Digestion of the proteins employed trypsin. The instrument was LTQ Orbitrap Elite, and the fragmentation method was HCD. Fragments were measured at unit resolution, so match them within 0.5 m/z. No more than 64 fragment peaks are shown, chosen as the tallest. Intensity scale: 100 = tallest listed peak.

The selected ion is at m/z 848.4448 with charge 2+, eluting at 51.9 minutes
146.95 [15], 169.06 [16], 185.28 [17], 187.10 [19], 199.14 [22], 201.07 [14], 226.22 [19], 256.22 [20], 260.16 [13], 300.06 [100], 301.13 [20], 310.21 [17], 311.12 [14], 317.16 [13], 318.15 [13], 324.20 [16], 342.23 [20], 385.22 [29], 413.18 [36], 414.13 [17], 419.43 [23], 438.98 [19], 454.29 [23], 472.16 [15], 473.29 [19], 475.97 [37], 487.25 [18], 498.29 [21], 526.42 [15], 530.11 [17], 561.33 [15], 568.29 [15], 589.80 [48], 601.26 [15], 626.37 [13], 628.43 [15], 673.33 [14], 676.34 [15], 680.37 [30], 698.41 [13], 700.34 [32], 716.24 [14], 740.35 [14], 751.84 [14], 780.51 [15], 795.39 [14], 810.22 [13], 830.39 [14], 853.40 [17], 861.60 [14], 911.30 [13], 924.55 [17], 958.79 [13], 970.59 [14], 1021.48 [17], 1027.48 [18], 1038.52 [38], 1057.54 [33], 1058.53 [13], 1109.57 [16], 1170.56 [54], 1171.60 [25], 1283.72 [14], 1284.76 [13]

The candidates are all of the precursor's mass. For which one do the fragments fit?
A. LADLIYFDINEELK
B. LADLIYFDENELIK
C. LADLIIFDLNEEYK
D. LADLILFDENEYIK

Answer: C

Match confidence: 99%
Identified fragments: 300.06 -> b3, 1170.56 -> y9, 413.18 -> b4, 1057.54 -> y8, 385.22 -> a4, 1171.60 -> y9 M+1, 498.29 -> a5, 438.98 -> y3, 310.21 -> y2, 185.28 -> b2, 526.42 -> b5, 146.95 -> y1, 568.29 -> y4, 1283.72 -> y10, 795.39 -> y6, 1058.53 -> y8 M+1, 1284.76 -> y10 M+1